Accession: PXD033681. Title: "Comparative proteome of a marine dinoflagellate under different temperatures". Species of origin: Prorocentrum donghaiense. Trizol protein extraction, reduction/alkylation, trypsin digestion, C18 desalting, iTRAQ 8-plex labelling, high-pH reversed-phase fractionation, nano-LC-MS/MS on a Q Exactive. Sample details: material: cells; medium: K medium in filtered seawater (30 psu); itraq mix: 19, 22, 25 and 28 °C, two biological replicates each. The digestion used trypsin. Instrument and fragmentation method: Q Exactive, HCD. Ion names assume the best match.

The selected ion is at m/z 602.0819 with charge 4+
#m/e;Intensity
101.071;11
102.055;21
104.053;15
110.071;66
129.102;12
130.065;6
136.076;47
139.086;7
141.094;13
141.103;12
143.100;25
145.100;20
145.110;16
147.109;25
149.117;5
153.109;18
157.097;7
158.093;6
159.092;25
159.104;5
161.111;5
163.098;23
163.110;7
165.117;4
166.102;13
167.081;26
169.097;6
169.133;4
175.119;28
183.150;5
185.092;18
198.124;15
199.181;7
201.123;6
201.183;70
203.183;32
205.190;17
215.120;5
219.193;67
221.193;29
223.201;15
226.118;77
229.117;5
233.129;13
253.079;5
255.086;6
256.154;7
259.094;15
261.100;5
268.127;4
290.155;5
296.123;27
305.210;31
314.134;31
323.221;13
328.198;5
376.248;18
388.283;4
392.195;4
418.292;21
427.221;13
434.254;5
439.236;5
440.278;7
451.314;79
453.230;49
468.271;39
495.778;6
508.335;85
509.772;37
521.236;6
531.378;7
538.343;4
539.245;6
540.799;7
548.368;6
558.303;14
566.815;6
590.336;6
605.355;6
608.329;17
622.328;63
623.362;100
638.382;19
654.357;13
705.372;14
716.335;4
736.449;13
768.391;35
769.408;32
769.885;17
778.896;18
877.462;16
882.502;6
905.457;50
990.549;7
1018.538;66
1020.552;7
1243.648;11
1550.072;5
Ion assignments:
101.071  imm. Q
102.055  imm. E
110.071  imm. H
136.076  imm. Y
157.097  PS-CO internal
159.092  imm. W
167.081  PS-H2O internal
185.092  PS internal
198.124  PQ-CO internal
201.123  LD-CO internal
226.118  PQ internal
229.117  LD internal
296.123  PSE-H2O internal
305.210  cleaved tag
314.134  PSE internal
440.278  a1
451.314  y1
453.230  b4++
468.271  b1
508.335  y2
509.772  b5++
539.245  PQPSE internal
558.303  b6++
605.355  y3-H2O
622.328  b7++
623.362  y3
654.357  b2
705.372  b9-H2O++
736.449  y4
768.391  b3
769.885  b10-H2O++
778.896  b10++
877.462  a4
905.457  b4
990.549  a5
1018.538  b5
1243.648  b7
Sequence: (itraq8)-YWNHLPQPSELLDGK(itraq8)
Confidence: near certain, 99%
Theoretical neutral mass: 2404.3001 Da; Precursor error: -0.6 ppm; Share of listed intensity explained: 59%; Measured neutral mass: 2404.298 Da; Residues the ladder does not order: P8-E10